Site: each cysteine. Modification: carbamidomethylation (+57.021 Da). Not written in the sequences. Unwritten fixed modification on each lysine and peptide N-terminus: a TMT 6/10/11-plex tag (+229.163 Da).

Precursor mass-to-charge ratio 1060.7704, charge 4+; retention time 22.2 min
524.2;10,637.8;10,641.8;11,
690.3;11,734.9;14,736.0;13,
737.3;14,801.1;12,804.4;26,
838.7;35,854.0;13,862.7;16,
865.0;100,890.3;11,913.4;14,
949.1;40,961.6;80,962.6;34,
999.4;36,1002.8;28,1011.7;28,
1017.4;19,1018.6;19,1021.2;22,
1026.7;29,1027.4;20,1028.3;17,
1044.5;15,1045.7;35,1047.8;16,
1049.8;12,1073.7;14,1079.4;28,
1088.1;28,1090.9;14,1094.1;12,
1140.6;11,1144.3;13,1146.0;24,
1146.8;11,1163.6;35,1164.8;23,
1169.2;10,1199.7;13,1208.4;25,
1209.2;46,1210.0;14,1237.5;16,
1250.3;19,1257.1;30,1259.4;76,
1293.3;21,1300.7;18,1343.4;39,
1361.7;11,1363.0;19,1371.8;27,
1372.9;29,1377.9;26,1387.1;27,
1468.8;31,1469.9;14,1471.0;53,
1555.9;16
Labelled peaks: 961.6 is y9; 1163.6 is y11; 1300.7 is y12; 1371.8 is y13; 1468.8 is y14; 734.9 is y14²⁺; 1555.9 is y15; 862.7 is y17²⁺; 1208.4 is y24²⁺; 1257.1 is y25²⁺; 804.4 is b5; 1047.8 is b7; 737.3 is b11²⁺; 801.1 is b12²⁺; 865.0 is b13²⁺; 949.1 is b15²⁺; 999.4 is b16²⁺; 1144.3 is b19²⁺; 1259.4 is b21²⁺; 1343.4 is b23²⁺; 1387.1 is b24²⁺; 1471.0 is b26²⁺; 1169.2 is b31³⁺; 1044.5 is y10-H2O; 1250.3 is b21-H2O²⁺; 1377.9 is b24-H2O²⁺; 962.6 is y9 isotope; 1164.8 is y11 isotope; 1372.9 is y13 isotope; 1469.9 is y14 isotope
Peptide call: TQSEESRPQSLQQPATSTTETPASPAHTTPQTQSTSGR - 99%
PTMs: only the fixed ones | Bond coverage: 17 of 37 | Protein: Cyclic AMP-dependent transcription factor ATF-2 (ATF2, P15336) | Protein positions: 305-342 | Organism: Homo sapiens | Order taken from the database: T1-E5, S6-R7, P8-L11, S17-T19, E20-T21, P22-A23, P30-Q31, T32-R38

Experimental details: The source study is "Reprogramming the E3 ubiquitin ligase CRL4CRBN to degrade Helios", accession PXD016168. The sample comes from Homo sapiens. Conditions of this sample: run type: fraction series; strain: Jurkat; material: cells; health: T-cell acute lymphoblastic leukemia cell line; time: 4 hours; tmt channels: vehicle (DMSO) x3, ALV1 1 µM, ALV2 1 µM; fraction: 11. The proteins had been digested by trypsin. Which instrument and fragmentation? Orbitrap Fusion Lumos and CID. Fragment m/z values are accurate only to about 0.5.